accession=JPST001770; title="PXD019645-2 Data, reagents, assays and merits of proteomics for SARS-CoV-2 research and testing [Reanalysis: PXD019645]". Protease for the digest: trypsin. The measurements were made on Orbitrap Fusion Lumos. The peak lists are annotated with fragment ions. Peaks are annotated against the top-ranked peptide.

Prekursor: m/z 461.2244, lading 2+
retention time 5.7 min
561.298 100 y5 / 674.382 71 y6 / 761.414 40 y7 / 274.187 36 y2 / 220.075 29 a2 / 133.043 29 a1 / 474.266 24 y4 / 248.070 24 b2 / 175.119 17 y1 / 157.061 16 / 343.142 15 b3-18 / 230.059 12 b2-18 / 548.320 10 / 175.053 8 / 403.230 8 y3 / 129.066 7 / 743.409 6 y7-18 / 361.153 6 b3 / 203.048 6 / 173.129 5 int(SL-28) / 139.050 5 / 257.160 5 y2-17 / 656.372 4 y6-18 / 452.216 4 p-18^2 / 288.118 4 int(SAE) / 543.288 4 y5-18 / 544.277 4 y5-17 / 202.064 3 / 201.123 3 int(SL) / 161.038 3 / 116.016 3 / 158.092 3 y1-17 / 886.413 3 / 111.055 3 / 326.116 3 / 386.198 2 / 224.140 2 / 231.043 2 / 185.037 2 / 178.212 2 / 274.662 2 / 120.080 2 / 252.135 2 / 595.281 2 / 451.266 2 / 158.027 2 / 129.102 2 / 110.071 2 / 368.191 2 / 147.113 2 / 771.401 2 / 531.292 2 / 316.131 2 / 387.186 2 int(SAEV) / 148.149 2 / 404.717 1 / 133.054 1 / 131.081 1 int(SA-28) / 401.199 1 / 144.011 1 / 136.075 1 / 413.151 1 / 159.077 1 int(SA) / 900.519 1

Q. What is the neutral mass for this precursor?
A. 920.434 Da, calculated as (m/z − 1.00728) × 2.

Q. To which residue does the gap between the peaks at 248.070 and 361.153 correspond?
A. Here the gap is 113.083, a match for leucine or isoleucine (L/I) with its residue mass of 113.084.

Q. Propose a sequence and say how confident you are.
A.
  C[+57.0215]SLSAEVR - 99%